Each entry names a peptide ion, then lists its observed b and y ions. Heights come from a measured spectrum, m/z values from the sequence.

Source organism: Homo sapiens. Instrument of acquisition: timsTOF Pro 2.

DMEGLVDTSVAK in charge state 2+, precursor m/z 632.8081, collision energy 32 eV
247.075 31 b2
317.218 14 y3
376.117 25 b3
404.250 21 y4
433.139 30 b4
505.298 27 y5
546.223 30 b5
620.325 54 y6
645.291 17 b6
719.393 100 y7
832.477 17 y8
889.499 28 y9
1018.542 39 y10

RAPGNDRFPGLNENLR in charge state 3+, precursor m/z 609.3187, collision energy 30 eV
288.203 50 y2
384.199 85 b7++
456.749 29 y8++
496.263 31 b5
531.289 28 y4
591.312 43 b11++
608.333 54 y10++
611.290 58 b6
665.847 45 y11++
712.855 55 b13++
751.379 100 y13++
758.416 31 y6
769.877 90 b14++
799.905 57 y14++
815.437 45 y7
826.419 8 b15++
835.424 69 y15++
912.490 52 y8
1059.558 17 y9

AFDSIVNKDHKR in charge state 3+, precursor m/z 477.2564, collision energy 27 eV
219.113 5 b2
303.214 7 y2
334.140 14 b3
342.201 10 y5++
399.222 9 y6++
421.172 6 b4
440.273 32 y3
448.757 39 y7++
505.299 12 y8++
548.815 48 y9++
555.300 48 y4
606.328 100 y10++
679.862 41 y11++
683.395 61 y5
747.367 6 b7
797.438 80 y6
896.506 66 y7
1009.590 5 y8
1096.622 4 y9
1211.649 1 y10